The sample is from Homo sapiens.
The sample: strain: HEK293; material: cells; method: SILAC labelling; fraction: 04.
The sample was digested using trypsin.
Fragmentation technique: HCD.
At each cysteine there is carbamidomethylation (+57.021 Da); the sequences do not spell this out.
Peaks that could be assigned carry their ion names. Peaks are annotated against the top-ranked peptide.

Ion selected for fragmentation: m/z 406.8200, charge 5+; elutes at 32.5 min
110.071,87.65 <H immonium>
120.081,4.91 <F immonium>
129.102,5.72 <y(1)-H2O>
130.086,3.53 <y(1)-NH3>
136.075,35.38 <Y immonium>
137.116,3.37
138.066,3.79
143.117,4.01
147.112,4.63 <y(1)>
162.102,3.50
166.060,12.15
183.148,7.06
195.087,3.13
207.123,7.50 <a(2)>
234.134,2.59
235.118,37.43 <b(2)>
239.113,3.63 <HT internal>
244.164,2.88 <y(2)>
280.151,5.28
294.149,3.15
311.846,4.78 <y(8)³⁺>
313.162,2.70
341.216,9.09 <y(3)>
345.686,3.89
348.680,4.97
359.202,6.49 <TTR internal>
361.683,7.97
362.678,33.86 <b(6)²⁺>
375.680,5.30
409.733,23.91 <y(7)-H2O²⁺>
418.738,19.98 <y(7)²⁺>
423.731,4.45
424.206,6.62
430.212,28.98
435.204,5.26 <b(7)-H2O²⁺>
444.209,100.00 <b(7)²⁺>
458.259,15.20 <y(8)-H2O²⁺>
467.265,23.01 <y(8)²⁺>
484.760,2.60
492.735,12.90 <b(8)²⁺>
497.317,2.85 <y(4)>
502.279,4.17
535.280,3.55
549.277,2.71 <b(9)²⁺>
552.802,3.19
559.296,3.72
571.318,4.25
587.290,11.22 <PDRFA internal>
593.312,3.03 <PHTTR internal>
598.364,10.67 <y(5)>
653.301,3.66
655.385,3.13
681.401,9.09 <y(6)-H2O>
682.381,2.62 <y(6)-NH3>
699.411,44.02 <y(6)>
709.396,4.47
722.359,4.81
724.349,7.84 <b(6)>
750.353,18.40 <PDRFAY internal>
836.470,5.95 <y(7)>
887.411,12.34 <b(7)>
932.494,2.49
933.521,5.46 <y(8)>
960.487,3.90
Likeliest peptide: HPDRFAYPIPHTTRPPK, 0.99
Modifications: none; Theoretical neutral mass: 2029.0646 Da; Precursor error: -0.5 ppm; Intensity explained: 79%; Backbone bonds with an ion: 12 of 16; Species: Homo sapiens